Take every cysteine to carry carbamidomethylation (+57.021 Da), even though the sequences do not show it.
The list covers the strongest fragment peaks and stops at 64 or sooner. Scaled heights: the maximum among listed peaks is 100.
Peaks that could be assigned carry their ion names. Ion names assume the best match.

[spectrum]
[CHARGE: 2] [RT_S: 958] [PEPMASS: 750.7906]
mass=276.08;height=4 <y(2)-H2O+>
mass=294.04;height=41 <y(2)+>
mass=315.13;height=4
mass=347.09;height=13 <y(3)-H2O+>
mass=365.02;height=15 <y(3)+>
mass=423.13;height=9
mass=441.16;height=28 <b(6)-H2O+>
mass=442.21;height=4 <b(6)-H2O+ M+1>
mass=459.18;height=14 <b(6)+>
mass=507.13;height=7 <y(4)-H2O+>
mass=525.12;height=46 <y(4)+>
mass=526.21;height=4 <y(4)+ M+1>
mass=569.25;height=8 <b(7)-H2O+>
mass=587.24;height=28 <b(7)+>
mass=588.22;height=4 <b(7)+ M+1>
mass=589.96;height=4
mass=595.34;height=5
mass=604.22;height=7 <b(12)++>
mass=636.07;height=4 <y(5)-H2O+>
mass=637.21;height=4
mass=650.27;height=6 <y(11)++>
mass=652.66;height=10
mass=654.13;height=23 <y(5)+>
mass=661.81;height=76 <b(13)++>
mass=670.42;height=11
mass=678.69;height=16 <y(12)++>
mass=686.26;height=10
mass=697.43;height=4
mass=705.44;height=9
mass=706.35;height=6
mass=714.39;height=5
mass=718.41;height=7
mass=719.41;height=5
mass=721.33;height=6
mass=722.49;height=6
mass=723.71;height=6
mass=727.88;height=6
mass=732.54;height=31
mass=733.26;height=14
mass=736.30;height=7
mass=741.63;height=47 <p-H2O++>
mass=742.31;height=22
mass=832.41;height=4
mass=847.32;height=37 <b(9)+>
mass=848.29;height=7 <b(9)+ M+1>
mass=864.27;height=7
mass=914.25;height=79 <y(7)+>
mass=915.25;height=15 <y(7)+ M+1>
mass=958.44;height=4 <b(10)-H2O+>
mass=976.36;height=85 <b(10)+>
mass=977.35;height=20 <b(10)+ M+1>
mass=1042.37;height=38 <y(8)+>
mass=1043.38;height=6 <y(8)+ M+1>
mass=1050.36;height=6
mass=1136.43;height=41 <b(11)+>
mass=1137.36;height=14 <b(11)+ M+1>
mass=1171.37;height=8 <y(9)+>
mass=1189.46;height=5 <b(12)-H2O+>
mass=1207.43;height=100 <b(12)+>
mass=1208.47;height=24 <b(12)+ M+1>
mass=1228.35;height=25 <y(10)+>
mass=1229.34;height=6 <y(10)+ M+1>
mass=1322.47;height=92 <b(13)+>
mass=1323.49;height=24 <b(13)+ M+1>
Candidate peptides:
1. GSGAGEKPYECADC (0.99)
Mods: only the fixed ones
Elemental formula: C59H89N17O25S2
Theoretical neutral mass: 1499.5657 Da
Error: +0.6 ppm
Backbone bonds with an ion: 11 of 13
Specificity: one end was not made by the enzyme
Order not shown by the fragments: G1-S2, P8-Y9

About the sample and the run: Conditions of this sample: run type: standard; material: synthetic tryptic peptide pool. Precursors were fragmented using CID; instrument: Orbitrap Fusion ETD. Fragments were measured at unit resolution, so match them within 0.5 m/z. The peptides are synthetic standards.